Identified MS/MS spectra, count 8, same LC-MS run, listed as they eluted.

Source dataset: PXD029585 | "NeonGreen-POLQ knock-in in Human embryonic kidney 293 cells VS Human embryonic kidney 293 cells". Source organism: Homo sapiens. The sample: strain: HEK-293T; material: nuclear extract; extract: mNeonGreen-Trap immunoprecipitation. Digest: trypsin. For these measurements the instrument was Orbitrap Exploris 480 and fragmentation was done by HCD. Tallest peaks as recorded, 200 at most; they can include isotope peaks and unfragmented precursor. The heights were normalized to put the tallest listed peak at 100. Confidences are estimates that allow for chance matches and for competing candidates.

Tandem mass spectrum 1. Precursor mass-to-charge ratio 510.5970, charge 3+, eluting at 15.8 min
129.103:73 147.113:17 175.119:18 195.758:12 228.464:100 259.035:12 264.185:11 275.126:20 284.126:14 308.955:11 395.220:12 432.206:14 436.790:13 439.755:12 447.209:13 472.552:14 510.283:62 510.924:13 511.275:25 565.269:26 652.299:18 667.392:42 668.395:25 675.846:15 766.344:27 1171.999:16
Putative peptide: VKRPGEPNSPM(+15.99)SSK
How sure: 90%
Calculated mass: 1528.7668 Da; Mass error: +1.6 ppm
Annotated peaks: 129.103 [y1-H2O] | 147.113 [y1] | 284.126 [internal PGE] | 432.206 [y8²⁺] | 439.755 [b8²⁺] | 565.269 [y5] | 652.299 [y6] | 667.392 [b6] | 668.395 [b6 isotope] | 766.344 [y7]

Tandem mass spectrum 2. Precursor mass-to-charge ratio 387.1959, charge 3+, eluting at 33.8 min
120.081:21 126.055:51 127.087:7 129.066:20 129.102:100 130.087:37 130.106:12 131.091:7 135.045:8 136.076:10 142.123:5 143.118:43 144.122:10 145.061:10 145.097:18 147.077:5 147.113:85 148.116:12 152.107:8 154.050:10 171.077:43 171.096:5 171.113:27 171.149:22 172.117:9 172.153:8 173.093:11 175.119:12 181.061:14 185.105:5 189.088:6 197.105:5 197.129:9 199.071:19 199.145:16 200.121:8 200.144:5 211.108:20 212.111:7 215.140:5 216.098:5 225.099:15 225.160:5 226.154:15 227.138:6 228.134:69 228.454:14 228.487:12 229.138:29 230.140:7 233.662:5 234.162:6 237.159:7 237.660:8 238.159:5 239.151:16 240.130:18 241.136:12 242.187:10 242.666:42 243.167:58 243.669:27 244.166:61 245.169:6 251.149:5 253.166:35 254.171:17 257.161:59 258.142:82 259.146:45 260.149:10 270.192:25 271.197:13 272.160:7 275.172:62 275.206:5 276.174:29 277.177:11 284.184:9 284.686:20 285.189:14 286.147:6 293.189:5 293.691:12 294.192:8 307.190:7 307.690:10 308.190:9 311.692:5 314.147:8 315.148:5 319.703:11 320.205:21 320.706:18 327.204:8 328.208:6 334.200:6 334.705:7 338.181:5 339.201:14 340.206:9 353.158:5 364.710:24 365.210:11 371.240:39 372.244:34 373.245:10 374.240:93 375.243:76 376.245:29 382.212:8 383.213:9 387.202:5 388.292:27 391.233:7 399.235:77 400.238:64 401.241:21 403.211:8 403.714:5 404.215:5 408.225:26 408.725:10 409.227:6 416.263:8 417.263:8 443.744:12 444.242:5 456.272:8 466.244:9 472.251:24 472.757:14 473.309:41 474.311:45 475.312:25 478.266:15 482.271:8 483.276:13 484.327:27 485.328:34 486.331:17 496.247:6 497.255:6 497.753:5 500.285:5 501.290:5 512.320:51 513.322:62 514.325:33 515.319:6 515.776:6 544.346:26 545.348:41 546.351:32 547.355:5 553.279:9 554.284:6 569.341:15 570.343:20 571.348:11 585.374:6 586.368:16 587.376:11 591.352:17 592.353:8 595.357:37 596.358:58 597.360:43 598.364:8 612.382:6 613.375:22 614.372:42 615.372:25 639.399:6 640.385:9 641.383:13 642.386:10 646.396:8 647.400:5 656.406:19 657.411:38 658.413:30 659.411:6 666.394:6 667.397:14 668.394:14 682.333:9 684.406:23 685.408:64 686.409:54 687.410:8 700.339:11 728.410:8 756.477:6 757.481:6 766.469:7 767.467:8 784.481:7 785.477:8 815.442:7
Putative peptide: ESGASHLSFPK
How sure: 90%
Calculated mass: 1158.5669 Da; Mass error: -0.9 ppm
Annotated peaks: 120.081 [F immonium] | 129.102 [y1-H2O] | 130.087 [y1-NH3] | 130.106 [y1-H2O isotope] | 131.091 [y1-NH3 isotope] | 147.113 [y1] | 148.116 [y1 isotope] | 189.088 [a2] | 199.071 [b2-H2O] | 226.154 [y2-H2O] | 227.138 [y2-NH3] | 244.166 [y2] | 245.169 [y2 isotope] | 364.710 [y6²⁺] | 365.210 [y6²⁺ isotope] | 391.233 [y3] | 408.225 [y7²⁺] | 408.725 [y7²⁺ isotope] | 409.227 [y7²⁺ 2nd isotope] | 443.744 [y8²⁺] | 444.242 [y8²⁺ isotope] | 472.251 [y9²⁺] | 472.757 [y9²⁺ isotope] | 478.266 [y4] | 591.352 [y5] | 592.353 [y5 isotope] | 728.410 [y6] | 815.442 [y7]
Another precursor seems to contribute: IRELTAVVQK [z=3] - 270.192 [b2] | 275.172 [y2] | 374.240 [y3] | 399.235 [b3] | 473.309 [y4] | 512.320 [b4] | 544.346 [y5] | 684.406 [b6]

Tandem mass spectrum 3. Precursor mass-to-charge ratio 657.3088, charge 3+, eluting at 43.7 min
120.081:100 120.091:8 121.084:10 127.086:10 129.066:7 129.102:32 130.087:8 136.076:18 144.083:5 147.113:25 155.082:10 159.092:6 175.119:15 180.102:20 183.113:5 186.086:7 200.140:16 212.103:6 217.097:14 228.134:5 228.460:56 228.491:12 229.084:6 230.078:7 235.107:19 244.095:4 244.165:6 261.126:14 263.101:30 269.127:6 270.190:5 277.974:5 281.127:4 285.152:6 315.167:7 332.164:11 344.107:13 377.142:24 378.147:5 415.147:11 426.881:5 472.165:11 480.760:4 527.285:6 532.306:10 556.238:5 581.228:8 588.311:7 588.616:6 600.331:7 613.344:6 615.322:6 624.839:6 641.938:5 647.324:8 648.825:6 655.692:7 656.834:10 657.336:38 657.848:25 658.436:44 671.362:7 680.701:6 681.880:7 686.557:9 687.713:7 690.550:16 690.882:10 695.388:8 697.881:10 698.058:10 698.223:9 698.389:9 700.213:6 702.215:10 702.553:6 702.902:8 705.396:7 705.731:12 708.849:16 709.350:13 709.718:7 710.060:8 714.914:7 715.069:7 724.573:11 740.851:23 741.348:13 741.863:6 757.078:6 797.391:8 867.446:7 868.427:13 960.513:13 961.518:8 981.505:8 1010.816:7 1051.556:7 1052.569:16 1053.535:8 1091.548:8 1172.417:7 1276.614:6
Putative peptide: FDNIGM(+15.99)NAMANKDNASLK
How sure: 95%
Calculated mass: 1968.9033 Da; Mass error: +0.6 ppm
Annotated peaks: 120.081 [F immonium] | 121.084 [F immonium isotope] | 129.102 [y1-H2O] | 130.087 [y1-NH3] | 147.113 [y1] | 235.107 [a2] | 263.101 [b2] | 285.152 [internal NIG] | 315.167 [y6-H2O²⁺] | 377.142 [b3] | 378.147 [b3 isotope] | 480.760 [y9²⁺] | 532.306 [y5] | 647.324 [y6] | 708.849 [y14-CH4SO²⁺] | 709.350 [y14-CH4SO²⁺ isotope] | 740.851 [y14²⁺] | 741.348 [y14²⁺ isotope] | 797.391 [y15²⁺] | 960.513 [y9] | 961.518 [y9 isotope] | 1091.548 [y10] | 1276.614 [y12]

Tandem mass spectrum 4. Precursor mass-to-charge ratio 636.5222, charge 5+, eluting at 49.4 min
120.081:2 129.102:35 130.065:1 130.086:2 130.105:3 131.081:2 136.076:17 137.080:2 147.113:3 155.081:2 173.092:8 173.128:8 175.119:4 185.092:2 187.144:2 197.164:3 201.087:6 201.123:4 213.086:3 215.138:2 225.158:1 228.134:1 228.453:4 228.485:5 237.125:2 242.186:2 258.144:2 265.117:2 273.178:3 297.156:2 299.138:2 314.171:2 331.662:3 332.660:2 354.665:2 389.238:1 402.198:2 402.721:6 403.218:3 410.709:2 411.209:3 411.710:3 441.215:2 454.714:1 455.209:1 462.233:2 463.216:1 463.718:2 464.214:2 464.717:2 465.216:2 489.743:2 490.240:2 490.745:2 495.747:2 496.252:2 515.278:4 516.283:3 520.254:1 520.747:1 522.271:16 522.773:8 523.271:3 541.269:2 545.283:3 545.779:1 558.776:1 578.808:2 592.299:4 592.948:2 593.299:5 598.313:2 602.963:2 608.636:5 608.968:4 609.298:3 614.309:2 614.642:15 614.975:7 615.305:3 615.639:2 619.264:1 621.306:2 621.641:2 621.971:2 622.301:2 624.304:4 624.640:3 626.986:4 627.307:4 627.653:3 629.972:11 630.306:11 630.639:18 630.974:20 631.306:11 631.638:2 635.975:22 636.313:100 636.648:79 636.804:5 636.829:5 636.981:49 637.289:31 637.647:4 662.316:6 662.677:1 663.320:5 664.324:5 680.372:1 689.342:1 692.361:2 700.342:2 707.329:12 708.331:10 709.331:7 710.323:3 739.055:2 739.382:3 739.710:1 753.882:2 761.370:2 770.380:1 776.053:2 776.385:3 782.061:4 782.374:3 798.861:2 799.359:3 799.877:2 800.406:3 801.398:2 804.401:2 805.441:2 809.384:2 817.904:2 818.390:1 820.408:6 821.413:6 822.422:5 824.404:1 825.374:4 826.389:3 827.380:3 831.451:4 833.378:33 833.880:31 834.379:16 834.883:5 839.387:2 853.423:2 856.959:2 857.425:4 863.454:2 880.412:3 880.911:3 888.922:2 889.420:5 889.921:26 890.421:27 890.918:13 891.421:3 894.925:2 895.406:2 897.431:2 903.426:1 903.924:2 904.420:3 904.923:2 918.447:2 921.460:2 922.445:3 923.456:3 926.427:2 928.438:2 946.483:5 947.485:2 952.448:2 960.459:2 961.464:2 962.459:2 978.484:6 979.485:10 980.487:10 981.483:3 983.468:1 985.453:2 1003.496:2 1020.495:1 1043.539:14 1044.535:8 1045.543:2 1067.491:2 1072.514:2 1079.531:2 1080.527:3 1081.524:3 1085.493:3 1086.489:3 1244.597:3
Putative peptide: AELIHQIEANKDQSGAESTIPDADQLKEK
How sure: 85%
Also possible: none of these (confidence 15%)
Calculated mass: 3177.5790 Da; Mass error: -1.4 ppm
Annotated peaks: 129.102 [y1-H2O] | 130.086 [y1-NH3] | 130.105 [y1-H2O isotope] | 147.113 [y1] | 173.092 [a2] | 201.087 [b2] | 258.144 [y2-H2O] | 314.171 [b3] | 522.271 [y9²⁺] | 522.773 [y9²⁺ isotope] | 523.271 [y9²⁺ 2nd isotope] | 578.808 [y10²⁺] | 692.361 [b6] | 801.398 [y15²⁺] | 805.441 [b7] | 809.384 [b15-NH3²⁺] | 817.904 [b15²⁺] | 831.451 [y7] | 853.423 [b16²⁺] | 946.483 [y8] | 947.485 [y8 isotope] | 952.448 [b18-H2O²⁺] | 961.464 [b18²⁺] | 1003.496 [b19-NH3²⁺] | 1043.539 [y9] | 1044.535 [y9 isotope] | 1045.543 [y9 2nd isotope]
Another precursor seems to contribute: KGTDIM(+15.99)YTGTLDCWRK [z=3] - 402.198 [b4] | 515.278 [b5] | 592.299 [y4] | 662.316 [b6] | 707.329 [y5] | 820.408 [y6] | 825.374 [b7] | 921.460 [y7] | 926.427 [b8] | 978.484 [y8] | 1079.531 [y9]

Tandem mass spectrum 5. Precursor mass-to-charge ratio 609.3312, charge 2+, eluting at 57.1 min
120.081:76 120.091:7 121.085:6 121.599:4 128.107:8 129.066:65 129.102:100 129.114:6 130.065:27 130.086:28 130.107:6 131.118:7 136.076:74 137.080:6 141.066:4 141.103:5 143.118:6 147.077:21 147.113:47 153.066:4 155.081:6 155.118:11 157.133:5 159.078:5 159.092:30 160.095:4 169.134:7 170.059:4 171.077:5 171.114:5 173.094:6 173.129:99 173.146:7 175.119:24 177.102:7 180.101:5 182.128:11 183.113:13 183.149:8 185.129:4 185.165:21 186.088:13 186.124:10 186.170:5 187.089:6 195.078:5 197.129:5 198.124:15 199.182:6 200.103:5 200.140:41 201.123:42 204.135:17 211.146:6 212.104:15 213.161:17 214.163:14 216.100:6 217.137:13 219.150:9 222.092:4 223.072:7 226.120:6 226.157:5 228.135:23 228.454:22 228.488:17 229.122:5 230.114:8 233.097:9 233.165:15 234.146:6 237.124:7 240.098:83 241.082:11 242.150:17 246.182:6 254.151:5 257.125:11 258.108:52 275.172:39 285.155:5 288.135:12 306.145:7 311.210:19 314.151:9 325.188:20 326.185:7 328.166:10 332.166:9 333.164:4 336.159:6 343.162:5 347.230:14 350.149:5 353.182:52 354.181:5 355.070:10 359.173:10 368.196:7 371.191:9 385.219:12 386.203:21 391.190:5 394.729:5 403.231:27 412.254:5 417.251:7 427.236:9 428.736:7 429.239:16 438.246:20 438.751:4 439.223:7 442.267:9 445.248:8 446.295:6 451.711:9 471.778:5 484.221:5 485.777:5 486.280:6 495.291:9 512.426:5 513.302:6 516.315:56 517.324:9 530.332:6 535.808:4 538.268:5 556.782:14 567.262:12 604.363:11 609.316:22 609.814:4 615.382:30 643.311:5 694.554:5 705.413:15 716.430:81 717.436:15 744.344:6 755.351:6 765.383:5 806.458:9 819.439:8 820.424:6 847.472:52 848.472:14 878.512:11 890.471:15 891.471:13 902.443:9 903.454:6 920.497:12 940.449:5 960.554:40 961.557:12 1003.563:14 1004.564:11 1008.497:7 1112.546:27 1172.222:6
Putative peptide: EQLMTVLQAGK
How sure: 99%
Calculated mass: 1216.6486 Da; Mass error: -0.6 ppm
Annotated peaks: 129.102 [y1-H2O] | 130.086 [y1-NH3] | 147.113 [y1] | 186.124 [y2-H2O] | 204.135 [y2] | 230.114 [a2] | 240.098 [b2-H2O] | 241.082 [b2-NH3] | 257.125 [internal QAG] | 258.108 [b2] | 275.172 [y3] | 314.151 [internal MTV-H2O] | 332.166 [internal MTV] | 353.182 [b3-H2O] | 371.191 [b3] | 385.219 [y4-H2O] | 386.203 [y4-NH3] | 403.231 [y4] | 412.254 [internal VLQA] | 442.267 [internal TVLQ] | 445.248 [internal LMTV] | 471.778 [y9-H2O²⁺] | 484.221 [b4-H2O] | 516.315 [y5] | 535.808 [y10-H2O²⁺] | 615.382 [y6] | 716.430 [y7] | 717.436 [y7 isotope] | 847.472 [y8] | 848.472 [y8 isotope] | 960.554 [y9] | 961.557 [y9 isotope]

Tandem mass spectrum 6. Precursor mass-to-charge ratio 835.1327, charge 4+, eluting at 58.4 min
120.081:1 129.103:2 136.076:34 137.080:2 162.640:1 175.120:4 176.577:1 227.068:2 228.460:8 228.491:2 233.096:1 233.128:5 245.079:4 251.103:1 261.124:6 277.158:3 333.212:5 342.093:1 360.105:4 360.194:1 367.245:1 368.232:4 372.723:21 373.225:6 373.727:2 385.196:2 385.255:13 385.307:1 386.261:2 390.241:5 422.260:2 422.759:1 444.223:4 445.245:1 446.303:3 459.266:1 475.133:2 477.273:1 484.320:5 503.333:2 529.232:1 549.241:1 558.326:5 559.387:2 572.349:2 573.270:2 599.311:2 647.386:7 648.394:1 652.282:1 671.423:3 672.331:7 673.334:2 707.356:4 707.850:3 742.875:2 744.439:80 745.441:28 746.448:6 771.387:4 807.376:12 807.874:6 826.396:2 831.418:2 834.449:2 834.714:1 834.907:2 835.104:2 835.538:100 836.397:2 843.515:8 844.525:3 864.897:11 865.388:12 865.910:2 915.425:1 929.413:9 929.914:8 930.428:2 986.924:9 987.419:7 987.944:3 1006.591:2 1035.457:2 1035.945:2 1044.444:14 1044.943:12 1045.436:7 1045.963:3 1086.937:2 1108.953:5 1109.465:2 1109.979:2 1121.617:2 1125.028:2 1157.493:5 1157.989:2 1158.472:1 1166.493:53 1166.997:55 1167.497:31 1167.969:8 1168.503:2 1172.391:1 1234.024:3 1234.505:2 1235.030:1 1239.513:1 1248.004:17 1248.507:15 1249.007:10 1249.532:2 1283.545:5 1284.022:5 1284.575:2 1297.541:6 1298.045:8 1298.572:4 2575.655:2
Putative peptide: ARTDEVPAGGSRSEAEDEDDEDYVPYVPLR
How sure: 99%
Calculated mass: 3336.5018 Da; Mass error: -0.0 ppm
Annotated peaks: 136.076 [Y immonium] | 137.080 [Y immonium isotope] | 175.120 [y1] | 227.068 [internal DE-H2O] | 233.128 [internal PY-CO] | 245.079 [internal DE] | 261.124 [internal PY] | 342.093 [internal DED-H2O] | 360.105 [internal DED] | 360.194 [internal YVP] | 367.245 [y3-H2O] | 368.232 [y3-NH3] | 372.723 [y6²⁺] | 373.225 [y6²⁺ isotope] | 373.727 [y6²⁺ 2nd isotope] | 385.196 [b7²⁺] | 385.255 [y3] | 386.261 [y3 isotope] | 422.260 [y7²⁺] | 422.759 [y7²⁺ isotope] | 444.223 [b4] | 475.133 [internal DEDD] | 484.320 [y4] | 573.270 [b5] | 599.311 [b12²⁺] | 647.386 [y5] | 648.394 [y5 isotope] | 672.331 [b6] | 673.334 [b6 isotope] | 744.439 [y6] | 745.441 [y6 isotope] | 746.448 [y6 2nd isotope] | 807.376 [b16²⁺] | 807.874 [b16²⁺ isotope] | 843.515 [y7] | 844.525 [y7 isotope] | 864.897 [b17²⁺] | 929.413 [b18²⁺] | 929.914 [b18²⁺ isotope] | 986.924 [b19²⁺] | 987.419 [b19²⁺ isotope] | 1006.591 [y8] | 1035.457 [b20-H2O²⁺] | 1035.945 [b20-NH3²⁺] | 1044.444 [b20²⁺] | 1044.943 [b20²⁺ isotope] | 1045.436 [b20²⁺ 2nd isotope] | 1108.953 [b21²⁺] | 1121.617 [y9] | 1157.493 [b22-H2O²⁺] | 1157.989 [b22-H2O²⁺ isotope] | 1166.493 [b22²⁺] | 1166.997 [b22²⁺ isotope] | 1167.497 [b22²⁺ 2nd isotope] | 1239.513 [b23-NH3²⁺] | 1248.004 [b23²⁺] | 1248.507 [b23²⁺ isotope] | 1249.007 [b23²⁺ 2nd isotope] | 1249.532 [y22²⁺] | 1297.541 [b24²⁺] | 1298.045 [b24²⁺ isotope]

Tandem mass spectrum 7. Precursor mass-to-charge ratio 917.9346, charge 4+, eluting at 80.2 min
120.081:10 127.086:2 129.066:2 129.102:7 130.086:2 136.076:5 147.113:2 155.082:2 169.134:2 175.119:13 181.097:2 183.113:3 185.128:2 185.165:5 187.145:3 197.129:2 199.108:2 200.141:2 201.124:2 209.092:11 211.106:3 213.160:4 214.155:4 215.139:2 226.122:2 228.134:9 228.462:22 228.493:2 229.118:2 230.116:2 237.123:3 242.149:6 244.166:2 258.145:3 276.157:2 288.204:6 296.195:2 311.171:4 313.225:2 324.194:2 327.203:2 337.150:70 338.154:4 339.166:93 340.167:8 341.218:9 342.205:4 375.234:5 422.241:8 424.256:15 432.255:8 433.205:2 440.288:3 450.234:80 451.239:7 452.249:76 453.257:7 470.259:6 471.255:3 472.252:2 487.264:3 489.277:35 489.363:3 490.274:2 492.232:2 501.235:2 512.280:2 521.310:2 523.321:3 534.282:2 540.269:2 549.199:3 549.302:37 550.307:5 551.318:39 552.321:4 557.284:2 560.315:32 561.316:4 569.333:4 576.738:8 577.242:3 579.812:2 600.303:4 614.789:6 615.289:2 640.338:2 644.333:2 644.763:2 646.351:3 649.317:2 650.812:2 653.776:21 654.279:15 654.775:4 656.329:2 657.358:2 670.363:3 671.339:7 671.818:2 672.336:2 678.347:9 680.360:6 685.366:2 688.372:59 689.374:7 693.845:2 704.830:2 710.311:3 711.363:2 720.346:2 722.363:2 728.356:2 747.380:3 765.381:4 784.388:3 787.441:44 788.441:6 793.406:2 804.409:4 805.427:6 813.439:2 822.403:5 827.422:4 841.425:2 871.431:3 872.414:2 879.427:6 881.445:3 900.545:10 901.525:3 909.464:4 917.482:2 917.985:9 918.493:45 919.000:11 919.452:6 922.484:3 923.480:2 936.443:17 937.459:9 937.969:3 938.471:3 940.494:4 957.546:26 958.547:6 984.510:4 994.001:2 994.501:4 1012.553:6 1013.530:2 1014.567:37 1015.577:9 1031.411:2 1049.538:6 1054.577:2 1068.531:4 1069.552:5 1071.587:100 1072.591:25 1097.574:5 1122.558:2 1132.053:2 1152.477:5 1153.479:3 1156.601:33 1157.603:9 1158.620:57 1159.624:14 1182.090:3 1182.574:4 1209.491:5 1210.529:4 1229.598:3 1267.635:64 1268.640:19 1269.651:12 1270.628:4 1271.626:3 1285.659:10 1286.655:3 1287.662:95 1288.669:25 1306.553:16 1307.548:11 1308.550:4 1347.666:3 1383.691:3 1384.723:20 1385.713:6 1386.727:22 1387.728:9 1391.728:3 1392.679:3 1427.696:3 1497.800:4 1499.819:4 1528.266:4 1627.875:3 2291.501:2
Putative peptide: TPKEEAQSLEDLAGFKELFQTPGPSEESMTDEK
How sure: 90%
Calculated mass: 3667.7087 Da; Mass error: +0.2 ppm
Annotated peaks: 120.081 [F immonium] | 129.102 [y1-H2O] | 130.086 [y1-NH3] | 147.113 [y1] | 181.097 [b2-H2O] | 199.108 [b2] | 258.145 [y2-H2O] | 276.157 [y2] | 327.203 [b3] | 492.232 [y4] | 557.284 [b10²⁺] | 576.738 [y10²⁺] | 577.242 [y10²⁺ isotope] | 614.789 [b11²⁺] | 615.289 [b11²⁺ isotope] | 644.763 [y12-H2O²⁺] | 653.776 [y12²⁺] | 654.279 [y12²⁺ isotope] | 654.775 [y12²⁺ 2nd isotope] | 656.329 [b6] | 671.339 [b12²⁺] | 710.311 [y6] | 784.388 [b7] | 871.431 [b8] | 937.459 [b17²⁺] | 984.510 [b9] | 994.001 [b18²⁺] | 994.501 [b18²⁺ isotope] | 1122.558 [b20-H2O²⁺] | 1152.477 [y10] | 1153.479 [y10 isotope] | 1182.090 [b21²⁺] | 1209.491 [y11] | 1306.553 [y12] | 1307.548 [y12 isotope] | 1308.550 [y12 2nd isotope]

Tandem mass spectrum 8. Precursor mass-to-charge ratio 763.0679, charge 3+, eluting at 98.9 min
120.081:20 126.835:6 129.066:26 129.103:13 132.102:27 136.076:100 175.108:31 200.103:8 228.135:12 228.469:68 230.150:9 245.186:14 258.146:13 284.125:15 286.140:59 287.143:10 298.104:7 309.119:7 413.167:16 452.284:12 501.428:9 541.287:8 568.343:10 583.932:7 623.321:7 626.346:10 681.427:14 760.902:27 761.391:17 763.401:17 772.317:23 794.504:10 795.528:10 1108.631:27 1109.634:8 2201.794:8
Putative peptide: KTPIQILGQEPDAEMVEYLI
How sure: 90%
Calculated mass: 2286.1817 Da; Mass error: +0.1 ppm
Annotated peaks: 132.102 [y1] | 136.076 [Y immonium] | 230.150 [b2] | 245.186 [y2] | 284.125 [internal PDA] | 413.167 [internal EPDA] | 452.284 [internal PIQI] | 568.343 [b5] | 681.427 [b6] | 760.902 [b14²⁺] | 794.504 [b7] | 1108.631 [b10] | 1109.634 [b10 isotope]